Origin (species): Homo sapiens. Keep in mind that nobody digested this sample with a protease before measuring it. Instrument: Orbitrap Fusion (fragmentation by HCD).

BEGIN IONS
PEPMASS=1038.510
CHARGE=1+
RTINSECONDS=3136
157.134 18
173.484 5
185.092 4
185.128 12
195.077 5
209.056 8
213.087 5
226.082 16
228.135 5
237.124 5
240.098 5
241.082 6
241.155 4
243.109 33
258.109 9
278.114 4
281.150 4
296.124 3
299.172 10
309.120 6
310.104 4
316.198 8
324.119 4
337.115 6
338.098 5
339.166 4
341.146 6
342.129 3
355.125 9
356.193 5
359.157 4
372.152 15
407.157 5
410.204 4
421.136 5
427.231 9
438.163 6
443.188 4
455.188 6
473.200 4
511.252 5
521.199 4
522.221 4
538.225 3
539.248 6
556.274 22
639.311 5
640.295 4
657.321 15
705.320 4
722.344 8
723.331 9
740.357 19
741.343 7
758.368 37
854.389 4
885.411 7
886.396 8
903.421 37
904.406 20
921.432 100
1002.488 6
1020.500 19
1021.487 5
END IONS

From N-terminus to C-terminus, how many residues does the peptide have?
The peptide is 9 residues long.

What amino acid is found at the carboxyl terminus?
The residue is valine (V).

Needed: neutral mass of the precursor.
Neutral mass: 1037.503 Da; formula: (m/z − 1.00728) × 1.

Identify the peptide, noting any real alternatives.
ALNQETTYV (99%)

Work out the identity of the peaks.
  921.432 b8
  903.421 b8-H2O
  758.368 b7
  243.109 int. NQ
  556.274 b5
  904.406 b8-NH3
  1020.500 precursor-H2O
  157.134 a2
  372.152 int. NQE
  657.321 b6
  185.128 b2
  299.172 b3
  258.109 int. QE
  427.231 b4
  741.343 b7-NH3
  341.146 int. QET-H2O
  539.248 b5-NH3
  639.311 b6-H2O
  228.135 int. LN
  356.193 int. LNQ
  1021.487 precursor-NH3
  240.098 int. QE-H2O
  281.150 y2
  854.389 y7
  640.295 b6-NH3
  410.204 b4-NH3
  359.157 int. QET
  473.200 int. NQET

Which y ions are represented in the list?
y2 and y7.